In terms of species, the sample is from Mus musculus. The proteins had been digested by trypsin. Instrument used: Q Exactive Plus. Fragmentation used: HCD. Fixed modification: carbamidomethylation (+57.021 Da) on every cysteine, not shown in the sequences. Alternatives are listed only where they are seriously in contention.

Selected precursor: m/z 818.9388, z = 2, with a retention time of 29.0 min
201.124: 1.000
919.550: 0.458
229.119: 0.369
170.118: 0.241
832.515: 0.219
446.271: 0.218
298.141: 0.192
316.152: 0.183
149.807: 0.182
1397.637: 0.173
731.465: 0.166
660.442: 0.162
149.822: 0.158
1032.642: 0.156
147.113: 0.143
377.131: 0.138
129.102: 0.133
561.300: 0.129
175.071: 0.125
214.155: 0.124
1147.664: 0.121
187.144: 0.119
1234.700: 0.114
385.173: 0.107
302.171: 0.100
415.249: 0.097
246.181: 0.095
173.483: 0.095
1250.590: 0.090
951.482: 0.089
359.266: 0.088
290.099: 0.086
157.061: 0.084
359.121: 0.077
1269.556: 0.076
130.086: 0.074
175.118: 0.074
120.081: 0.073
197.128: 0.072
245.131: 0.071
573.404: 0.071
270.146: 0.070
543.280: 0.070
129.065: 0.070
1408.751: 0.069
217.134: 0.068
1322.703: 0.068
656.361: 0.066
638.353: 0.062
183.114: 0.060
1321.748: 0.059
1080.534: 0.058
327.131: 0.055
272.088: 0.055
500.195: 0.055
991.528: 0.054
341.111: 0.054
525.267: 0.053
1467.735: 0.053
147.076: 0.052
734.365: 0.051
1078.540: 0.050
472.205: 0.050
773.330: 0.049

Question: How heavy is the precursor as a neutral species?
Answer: With 1.00728 as the proton mass, (m/z − 1.00728) × 2 = 1635.863 Da.

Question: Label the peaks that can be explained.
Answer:
201.124: a2
919.550: y8
229.119: b2
832.515: y7
298.141: b3-H2O
316.152: b3
731.465: y6
660.442: y5
1032.642: y9
147.113: y1
377.131: internal-SSSD
129.102: y1-H2O
175.071: internal-SS
1147.664: y10
1234.700: y11
385.173: b4-H2O
302.171: internal-SK(+86.04)
246.181: y2
359.266: y3
290.099: internal-SSD
157.061: internal-SS-H2O
130.086: y1-NH3
573.404: y4
1408.751: y13
272.088: internal-SSD-H2O
147.076: internal-SS-CO
472.205: b5-H2O

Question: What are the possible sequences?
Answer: DLSSSDLSTASK(+86.04)IVK
Confidence: strong

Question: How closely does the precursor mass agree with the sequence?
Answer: Theory gives m/z 818.9356; the error is then +3.9 ppm.

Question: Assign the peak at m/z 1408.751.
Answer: m/z 1408.751 is due to y13, that is, the last 13 residues (SSSDLSTASKIVK), charge 1+.